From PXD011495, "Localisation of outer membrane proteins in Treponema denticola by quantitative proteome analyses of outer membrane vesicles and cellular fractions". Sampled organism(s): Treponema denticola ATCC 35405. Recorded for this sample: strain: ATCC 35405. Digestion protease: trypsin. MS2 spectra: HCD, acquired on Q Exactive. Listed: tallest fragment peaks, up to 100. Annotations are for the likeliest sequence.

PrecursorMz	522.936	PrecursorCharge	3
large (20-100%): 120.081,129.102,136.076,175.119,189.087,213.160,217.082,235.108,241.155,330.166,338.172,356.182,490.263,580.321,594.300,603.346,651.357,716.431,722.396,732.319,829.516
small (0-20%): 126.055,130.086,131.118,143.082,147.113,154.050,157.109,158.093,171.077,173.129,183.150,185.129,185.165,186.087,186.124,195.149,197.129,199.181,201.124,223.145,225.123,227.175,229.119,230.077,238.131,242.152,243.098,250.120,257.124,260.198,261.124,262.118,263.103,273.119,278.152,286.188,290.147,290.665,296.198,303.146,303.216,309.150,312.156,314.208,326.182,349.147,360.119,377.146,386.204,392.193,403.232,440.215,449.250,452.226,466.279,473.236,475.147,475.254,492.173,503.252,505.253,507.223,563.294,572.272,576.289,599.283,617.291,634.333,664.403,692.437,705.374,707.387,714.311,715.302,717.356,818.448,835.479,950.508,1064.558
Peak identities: 147.113 [y1], 303.216 [y2], 466.279 [y3], 580.321 [y4], 290.665 [y4²⁺], 651.357 [y5], 326.182 [y5²⁺], 722.396 [y6], 835.479 [y7], 950.508 [y8], 1064.558 [y9], 241.155 [b2], 356.182 [b3], 503.252 [b4], 617.291 [b5], 732.319 [b6], 129.102 [y1-H2O], 130.086 [y1-NH3], 286.188 [y2-NH3], 449.250 [y3-NH3], 563.294 [y4-NH3], 634.333 [y5-NH3], 705.374 [y6-NH3], 818.448 [y7-NH3], 223.145 [b2-H2O], 338.172 [b3-H2O], 599.283 [b5-H2O], 714.311 [b6-H2O], 715.302 [b6-NH3], 213.160 [a2], 475.254 [a4], 143.082 [internal AA], 158.093 [internal AN-CO], 185.129 [internal LA], 186.087 [internal AN], 189.087 [internal TD-CO], 201.124 [internal DL-CO], 217.082 [internal TD], 229.119 [internal DL], 230.077 [internal ND], 235.108 [internal DF-CO], 257.124 [internal AAN], 262.118 [internal FN], 263.103 [internal DF], 377.146 [internal DFN], 492.173 [internal DFND], 505.253 [internal ANYR], 120.081 [immonium F], 136.076 [immonium Y]
Top candidate: (+26.02)-ITDFNDLAANYRK (confidence 90%)
PTMs: an acetaldehyde adduct on the N-terminus
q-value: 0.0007
Protein: Cytoplasmic filament protein A (cfpA, Q73PF7)
Protein's organism: Treponema denticola
Stretches of unproven order: I1-T2